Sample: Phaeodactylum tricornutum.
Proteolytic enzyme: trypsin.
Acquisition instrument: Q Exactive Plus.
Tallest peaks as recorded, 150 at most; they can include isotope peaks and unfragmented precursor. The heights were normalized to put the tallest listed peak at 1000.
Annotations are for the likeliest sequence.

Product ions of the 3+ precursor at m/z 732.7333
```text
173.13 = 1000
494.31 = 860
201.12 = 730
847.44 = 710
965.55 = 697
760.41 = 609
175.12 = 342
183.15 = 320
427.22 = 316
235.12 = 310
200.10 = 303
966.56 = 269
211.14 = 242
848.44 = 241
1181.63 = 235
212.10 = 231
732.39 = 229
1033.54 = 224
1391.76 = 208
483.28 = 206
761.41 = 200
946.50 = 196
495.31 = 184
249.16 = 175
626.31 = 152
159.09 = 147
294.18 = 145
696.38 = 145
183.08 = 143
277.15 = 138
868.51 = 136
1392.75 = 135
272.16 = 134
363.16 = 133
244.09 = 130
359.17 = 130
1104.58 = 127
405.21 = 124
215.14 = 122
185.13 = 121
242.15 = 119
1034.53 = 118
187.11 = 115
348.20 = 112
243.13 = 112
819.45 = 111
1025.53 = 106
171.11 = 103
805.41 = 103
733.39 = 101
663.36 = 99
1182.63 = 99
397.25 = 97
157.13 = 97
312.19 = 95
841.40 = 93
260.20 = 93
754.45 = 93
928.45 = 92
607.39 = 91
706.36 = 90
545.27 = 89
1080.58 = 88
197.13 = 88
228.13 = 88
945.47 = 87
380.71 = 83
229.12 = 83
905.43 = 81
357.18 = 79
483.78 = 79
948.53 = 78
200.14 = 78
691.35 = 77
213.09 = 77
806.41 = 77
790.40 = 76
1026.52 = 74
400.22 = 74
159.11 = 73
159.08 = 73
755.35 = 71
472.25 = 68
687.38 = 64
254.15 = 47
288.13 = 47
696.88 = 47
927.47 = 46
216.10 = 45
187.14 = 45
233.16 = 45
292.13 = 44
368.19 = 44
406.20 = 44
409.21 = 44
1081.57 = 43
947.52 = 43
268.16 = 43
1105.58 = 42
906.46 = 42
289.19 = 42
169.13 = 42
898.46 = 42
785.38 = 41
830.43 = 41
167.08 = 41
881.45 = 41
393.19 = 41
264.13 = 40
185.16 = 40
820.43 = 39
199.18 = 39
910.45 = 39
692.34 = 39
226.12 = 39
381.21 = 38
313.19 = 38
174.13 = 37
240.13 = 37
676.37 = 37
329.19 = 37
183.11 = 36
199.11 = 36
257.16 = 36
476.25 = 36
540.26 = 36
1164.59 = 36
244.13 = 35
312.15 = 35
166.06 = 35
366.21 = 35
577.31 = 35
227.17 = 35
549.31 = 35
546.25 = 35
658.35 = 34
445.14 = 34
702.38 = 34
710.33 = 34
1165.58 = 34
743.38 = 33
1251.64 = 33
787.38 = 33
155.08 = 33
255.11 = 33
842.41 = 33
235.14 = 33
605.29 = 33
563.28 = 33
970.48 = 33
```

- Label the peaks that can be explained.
  260.20 (y2 +IK), 397.25 (y3 +H), 494.31 (y4 +P), 607.39 (y5 +L), 754.45 (y6 +F), 868.51 (y7 +N), 965.55 (y8 +P), 483.28 (y8^2), 1080.58 (y9 +D), 1181.63 (y10 +T), 1391.76 (y12 +PL), 696.38 (y12^2), 201.12 (b2 +SL), 272.16 (b3 +A), 400.22 (b4 +Q), 563.28 (b5 +Y), 676.37 (b6 +L), 805.41 (b7 +E), 1025.53 (b18^2), 948.53 (y8-NH3), 1164.59 (y10-NH3), 687.38 (y12-H2O^2), 183.11 (b2-H2O), 254.15 (b3-H2O), 545.27 (b5-H2O), 546.25 (b5-NH3), 658.35 (b6-H2O), 787.38 (b7-H2O), 173.13 (a2), 294.18 (PLT-H2O internal), 312.19 (PLT internal), 313.19 (LAQ internal), 348.20 (LPH internal), 359.17 (PNF internal), 363.16 (AQY internal), 405.21 (QYL internal), 406.20 (YLE internal), 427.22 (PLTD internal), 472.25 (PNFL internal), 706.36 (PNFLPH internal), 174.13 (a2 M+1), 483.78 (y8^2 M+1), 495.31 (y4 M+1), 696.88 (y12^2 M+1), 806.41 (b7 M+1), 966.56 (y8 M+1), 1182.63 (y10 M+1)

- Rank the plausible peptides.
    SLAQYLEPLTDPNFLPHIK	probable, 90%

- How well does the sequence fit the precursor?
  The deviation from the calculated m/z of 732.7282 is +7.0 ppm.